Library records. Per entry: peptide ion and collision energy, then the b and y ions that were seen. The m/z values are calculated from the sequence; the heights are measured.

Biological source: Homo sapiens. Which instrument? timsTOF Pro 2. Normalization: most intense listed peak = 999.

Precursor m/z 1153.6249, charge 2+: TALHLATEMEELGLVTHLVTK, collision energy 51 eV
347.229	813	y3
423.235	519	b4
460.313	999	y4
536.319	466	b5
597.372	133	y5
607.356	280	b6
698.420	906	y6
708.404	266	b7
797.488	346	y7
837.446	346	b8
967.594	400	y9
1097.530	146	b10
1338.763	173	y12
1339.656	280	b12
1396.678	346	b13
1469.803	519	y13
1608.830	426	b15
1699.894	360	y15

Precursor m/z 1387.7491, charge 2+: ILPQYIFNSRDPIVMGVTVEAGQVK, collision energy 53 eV
502.298	192	y5
631.341	845	y6
728.434	999	b6
1232.679	192	b10
1347.706	461	b11
1427.793	922	y14

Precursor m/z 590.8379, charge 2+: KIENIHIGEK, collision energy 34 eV
276.155	494	y2
333.177	107	y3
371.229	580	b3
446.261	999	y4
583.320	537	y5
598.356	601	b5
696.404	505	y6
735.415	623	b6
810.447	150	y7
848.499	601	b7
905.520	247	b8
939.489	784	y8
1034.563	107	b9
1052.573	311	y9